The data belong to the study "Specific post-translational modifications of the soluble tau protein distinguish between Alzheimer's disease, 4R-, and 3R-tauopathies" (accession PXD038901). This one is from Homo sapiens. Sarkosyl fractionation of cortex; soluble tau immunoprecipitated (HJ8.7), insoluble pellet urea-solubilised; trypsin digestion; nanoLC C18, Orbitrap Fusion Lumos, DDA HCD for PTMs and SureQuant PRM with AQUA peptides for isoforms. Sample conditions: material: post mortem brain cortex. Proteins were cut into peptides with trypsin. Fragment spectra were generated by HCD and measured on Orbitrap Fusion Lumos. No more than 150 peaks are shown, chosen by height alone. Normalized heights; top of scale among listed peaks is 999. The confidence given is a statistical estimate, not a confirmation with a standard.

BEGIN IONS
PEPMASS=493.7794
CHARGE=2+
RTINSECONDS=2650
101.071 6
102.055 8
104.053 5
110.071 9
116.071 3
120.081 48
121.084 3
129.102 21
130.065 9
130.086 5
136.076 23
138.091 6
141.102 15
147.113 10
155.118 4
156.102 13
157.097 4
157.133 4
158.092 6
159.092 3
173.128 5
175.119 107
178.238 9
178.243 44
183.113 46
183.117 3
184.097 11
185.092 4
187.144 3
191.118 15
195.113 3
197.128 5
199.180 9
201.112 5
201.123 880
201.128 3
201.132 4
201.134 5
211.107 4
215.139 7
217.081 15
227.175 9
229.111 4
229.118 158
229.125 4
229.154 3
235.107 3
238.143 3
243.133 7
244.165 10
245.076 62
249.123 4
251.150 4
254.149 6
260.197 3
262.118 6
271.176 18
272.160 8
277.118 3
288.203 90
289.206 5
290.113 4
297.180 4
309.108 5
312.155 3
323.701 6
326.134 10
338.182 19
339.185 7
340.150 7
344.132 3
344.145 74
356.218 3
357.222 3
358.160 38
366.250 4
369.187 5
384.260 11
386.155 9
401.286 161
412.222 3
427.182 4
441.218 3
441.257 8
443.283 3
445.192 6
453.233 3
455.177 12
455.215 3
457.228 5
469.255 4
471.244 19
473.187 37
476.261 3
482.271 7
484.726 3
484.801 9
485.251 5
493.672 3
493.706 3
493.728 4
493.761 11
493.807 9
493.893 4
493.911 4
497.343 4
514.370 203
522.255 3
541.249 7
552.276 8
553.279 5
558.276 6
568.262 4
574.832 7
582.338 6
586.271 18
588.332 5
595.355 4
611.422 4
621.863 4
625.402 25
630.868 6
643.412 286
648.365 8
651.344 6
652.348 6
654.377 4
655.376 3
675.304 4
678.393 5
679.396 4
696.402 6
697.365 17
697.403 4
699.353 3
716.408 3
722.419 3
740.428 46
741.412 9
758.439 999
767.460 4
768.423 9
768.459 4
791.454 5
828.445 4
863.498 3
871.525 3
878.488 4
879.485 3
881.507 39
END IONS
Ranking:
* DLDELLIR 99%
Monoisotopic mass: 985.5444 Da
Precursor mass error: -0.2 ppm
Explained intensity: 81%
Backbone bonds with an ion: 7 of 7
From protein: Basement membrane-specific heparan sulfate proteoglycan core protein (HSPG2, P98160)
Position in protein: 1487-1494
Organism: Homo sapiens
Measured neutral mass: 985.544 Da
Cleavage: one end was not made by the enzyme
Residues whose order the peaks leave open: none
Labelled peaks: 758.439 y6, 201.123 a2, 643.412 y5, 514.370 y4, 401.286 y3, 229.118 b2, 175.119 y1, 288.203 y2, 344.145 b3, 245.076 internal DE, 740.428 y6-H2O, 358.160 internal LDE, 473.187 b4, 625.402 y5-H2O, 471.244 internal LDEL, 586.271 b5, 271.176 y2-NH3, 217.081 internal DE-CO, 455.177 b4-H2O, 384.260 y3-NH3, 326.134 b3-H2O, 199.180 internal LL-CO, 227.175 internal LL, 741.412 y6-NH3, 102.055 imm. E, 215.139 internal EL-CO, 243.133 internal EL, 340.150 internal LDE-H2O, 158.092 y1-NH3, 558.276 a5, 445.192 a4, 289.206 y2 13C, 497.343 y4-NH3, 211.107 b2-H2O, 568.262 b5-H2O, 699.353 b6, 871.525 y7, 356.218 internal ELL